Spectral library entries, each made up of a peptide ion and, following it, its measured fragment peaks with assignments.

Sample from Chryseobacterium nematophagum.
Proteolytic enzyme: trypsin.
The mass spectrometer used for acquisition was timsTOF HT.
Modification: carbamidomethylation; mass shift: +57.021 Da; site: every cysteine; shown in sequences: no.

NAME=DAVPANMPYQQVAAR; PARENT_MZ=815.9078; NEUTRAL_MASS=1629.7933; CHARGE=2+
- 283.139 | 29 int(PAN),
- 386.192 | 11,
- 414.182 | 41 int(PANM),
- 544.323 | 18 y5+,
- 551.246 | 15 b6-NH3+,
- 600.243 | 11,
- 681.296 | 11,
- 682.281 | 11,
- 699.318 | 46 b7+,
- 722.353 | 10,
- 802.358 | 12,
- 806.879 | 13,
- 807.399 | 22 prec-NH3++,
- 835.446 | 12 y7+,
- 932.495 | 324 y8+,
- 1063.538 | 58 y9+,
- 1121.625 | 20,
- 1177.582 | 54 y10+,
- 1248.619 | 17 y11+,
- 1258.587 | 14,
- 1328.645 | 51 y12-NH3+,
- 1345.672 | 999 y12+,
- 1444.740 | 57 y13+,
- 1611.701 | 14,
- 1613.767 | 26,
- 1613.872 | 25,
- 1614.729 | 10,
- 1628.754 | 31,
- 1629.829 | 72,
- 1631.725 | 42,
- 1631.782 | 108,
- 1632.646 | 52,
- 1632.885 | 418
P(correct): 99%

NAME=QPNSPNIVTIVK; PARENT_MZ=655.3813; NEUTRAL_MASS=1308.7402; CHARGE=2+
- 323.133 | 26 b3-NH3+,
- 323.141 | 14,
- 325.188 | 21 int(PNI),
- 359.263 | 42 y3+,
- 365.145 | 41,
- 381.193 | 13,
- 382.173 | 61,
- 392.164 | 21,
- 409.180 | 12 b4-H2O+,
- 409.193 | 29,
- 410.165 | 76 b4-NH3+,
- 424.258 | 15 int(PNIV),
- 437.217 | 15,
- 442.288 | 19 y8++,
- 450.235 | 13,
- 460.314 | 70 y4+,
- 479.226 | 15,
- 495.797 | 13,
- 506.272 | 17,
- 514.778 | 18,
- 519.336 | 14,
- 523.788 | 18,
- 525.243 | 15,
- 525.305 | 20 int(PNIVT),
- 526.265 | 14,
- 557.282 | 13,
- 559.382 | 71 y5+,
- 573.818 | 16,
- 597.314 | 25,
- 603.249 | 28,
- 605.280 | 13,
- 620.273 | 70 b6-H2O+,
- 620.374 | 25,
- 620.380 | 21,
- 629.347 | 14,
- 637.866 | 21,
- 638.350 | 18,
- 638.388 | 34 int(PNIVTI),
- 646.349 | 20,
- 647.337 | 13,
- 647.364 | 13,
- 651.016 | 14,
- 671.306 | 15,
- 672.471 | 42 y6+,
- 673.298 | 15,
- 682.462 | 12,
- 689.323 | 28,
- 700.413 | 13,
- 704.340 | 19,
- 706.351 | 37,
- 717.321 | 16,
- 718.328 | 20,
- 733.361 | 77 b7-H2O+,
- 733.378 | 20,
- 734.340 | 46 b7-NH3+,
- 735.355 | 27,
- 738.455 | 14,
- 747.875 | 13,
- 751.374 | 26 b7+,
- 786.410 | 13,
- 786.503 | 49 y7+,
- 790.387 | 20,
- 797.477 | 35,
- 804.425 | 17,
- 816.394 | 24,
- 832.434 | 71 b8-H2O+,
- 833.416 | 14 b8-NH3+,
- 866.537 | 14 y8-NH3+,
- 879.415 | 32,
- 883.564 | 498 y8+,
- 885.588 | 17,
- 889.456 | 12,
- 915.464 | 56,
- 915.477 | 37,
- 915.487 | 24,
- 920.440 | 30,
- 920.493 | 19,
- 933.466 | 15,
- 933.480 | 104 b9-H2O+,
- 933.492 | 21,
- 936.533 | 22,
- 952.568 | 13 y9-H2O+,
- 967.479 | 16,
- 970.598 | 94 y9+,
- 1013.571 | 35,
- 1018.570 | 24,
- 1030.526 | 12,
- 1046.564 | 91 b10-H2O+,
- 1064.589 | 15 b10+,
- 1066.616 | 23 y10-H2O+,
- 1067.488 | 43,
- 1068.522 | 25,
- 1070.498 | 20,
- 1084.635 | 86 y10+,
- 1145.641 | 13 b11-H2O+,
- 1161.582 | 18,
- 1180.690 | 42,
- 1196.589 | 43,
- 1291.745 | 999,
- 1309.683 | 232
P(correct): 99%

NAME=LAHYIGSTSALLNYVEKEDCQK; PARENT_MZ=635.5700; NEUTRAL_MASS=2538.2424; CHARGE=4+
- 292.134 | 124,
- 310.156 | 107,
- 322.186 | 346 b3+,
- 322.197 | 117,
- 362.199 | 99,
- 371.193 | 147,
- 405.191 | 93,
- 435.203 | 191 y3+,
- 438.724 | 122,
- 457.264 | 106,
- 484.257 | 173,
- 485.247 | 154 b4+,
- 491.277 | 90,
- 493.258 | 85,
- 498.752 | 93,
- 537.789 | 86,
- 539.782 | 107,
- 550.230 | 229 y4+,
- 552.301 | 92,
- 563.309 | 114,
- 572.285 | 111,
- 582.759 | 121,
- 587.282 | 86,
- 587.303 | 105,
- 587.593 | 88,
- 588.370 | 180,
- 596.264 | 152,
- 598.333 | 305 b5+,
- 599.797 | 140,
- 610.292 | 116,
- 612.311 | 136,
- 626.330 | 103,
- 630.278 | 115,
- 630.302 | 110,
- 641.877 | 99,
- 645.266 | 130,
- 646.343 | 154,
- 655.355 | 438 b6+,
- 657.785 | 140,
- 664.362 | 186,
- 679.273 | 255 y5+,
- 681.273 | 87,
- 702.336 | 109,
- 704.828 | 119 y11-NH3++,
- 710.393 | 178,
- 713.835 | 258,
- 719.398 | 192,
- 720.415 | 122,
- 723.329 | 100,
- 723.869 | 121,
- 724.374 | 263 b7-H2O+,
- 725.429 | 87,
- 742.386 | 173 b7+,
- 770.400 | 109,
- 774.433 | 102,
- 778.452 | 129,
- 781.369 | 100,
- 790.351 | 119 y6-NH3+,
- 792.388 | 123,
- 807.373 | 124 y6+,
- 807.414 | 158,
- 810.437 | 122,
- 810.903 | 103,
- 815.400 | 133,
- 825.432 | 126 b8-H2O+,
- 843.442 | 212 b8+,
- 848.919 | 99 y14++,
- 853.435 | 113,
- 860.423 | 89,
- 860.434 | 103,
- 871.447 | 89,
- 889.470 | 89,
- 894.454 | 96,
- 904.442 | 92,
- 911.464 | 255,
- 912.450 | 426 b9-H2O+,
- 912.466 | 409,
- 918.404 | 100 y7-H2O+,
- 936.412 | 471 y7+,
- 947.488 | 194,
- 959.492 | 104,
- 1011.539 | 112,
- 1035.475 | 144 y8+,
- 1041.478 | 99,
- 1198.542 | 364 y9+,
- 1269.603 | 740,
- 1271.687 | 378,
- 1273.611 | 218,
- 1312.584 | 999 y10+,
- 1425.677 | 978 y11+,
- 1538.750 | 666 y12+,
- 1542.736 | 97,
- 1609.797 | 729 y13+,
- 1639.864 | 91,
- 1697.831 | 524,
- 1761.857 | 116,
- 1825.920 | 157,
- 1905.411 | 413,
- 2502.204 | 266,
- 2540.127 | 214
P(correct): 99%